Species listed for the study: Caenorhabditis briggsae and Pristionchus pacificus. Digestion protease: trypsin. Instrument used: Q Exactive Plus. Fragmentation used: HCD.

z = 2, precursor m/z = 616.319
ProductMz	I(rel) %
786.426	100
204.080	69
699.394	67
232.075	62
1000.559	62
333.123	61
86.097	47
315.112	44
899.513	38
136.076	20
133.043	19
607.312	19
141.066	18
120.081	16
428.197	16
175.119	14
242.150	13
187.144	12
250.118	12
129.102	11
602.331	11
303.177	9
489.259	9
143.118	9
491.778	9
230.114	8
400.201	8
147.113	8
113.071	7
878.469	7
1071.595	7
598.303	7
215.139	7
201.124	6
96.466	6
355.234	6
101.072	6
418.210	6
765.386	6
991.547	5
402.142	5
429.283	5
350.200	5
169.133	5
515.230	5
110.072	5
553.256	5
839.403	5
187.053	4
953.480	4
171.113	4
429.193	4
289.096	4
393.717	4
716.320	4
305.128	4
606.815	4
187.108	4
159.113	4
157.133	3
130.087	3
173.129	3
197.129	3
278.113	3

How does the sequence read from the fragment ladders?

Precursor at m/z 616.319 and 2+, hence neutral mass 1230.623 Da.

The y ladder begins at 19.018 (water plus a proton) and is read from the C-terminus:
y1 175.119: +156.101 = R
y2 303.177: +128.058 = Q
y3 489.259: +186.082 = W
y5 699.394: +210.135 = a gap that could be L/I + P
y6 786.426: +87.032 = S
y7 899.513: +113.087 = L/I
y8 1000.559: +101.046 = T
y9 1071.595: +71.036 = A
From the final y ion to the full peptide (MH+): 160.04 = C(+57.02)

The b ions, taken from the N-terminus, build up from a proton (1.007):
b2 232.075: +231.068 = a gap that could be A + C(+57.02)
b3 333.123: +101.048 = T

From these steps alone: C[Carbamidomethyl]ATLS[210.135]WQR. I and L are not distinguished.

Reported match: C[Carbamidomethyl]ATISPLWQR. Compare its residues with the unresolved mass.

The gap of 210.135 is PL, calculated 210.137.
Whole peptide: calculated 1230.618 Da, measured 1230.623.

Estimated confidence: confident, 99%
What each peak is:
  86.097 Imm-L/I
  101.072 Imm-Q
  133.043 a1
  173.129 internal-IS-CO
  175.119 y1
  187.144 internal-TI-CO
  197.129 internal-TI-H2O
  201.124 internal-IS
  204.080 a2
  215.139 internal-TI
  232.075 b2
  303.177 y2
  305.128 a3
  315.112 b3-H2O
  333.123 b3
  350.200 y5++
  393.717 y6++
  428.197 b4-H2O
  489.259 y3
  491.778 y8-H2O++
  515.230 b5-H2O
  607.312 precursor-H2O++
  699.394 y5
  786.426 y6
  899.513 y7
  1000.559 y8
  1071.595 y9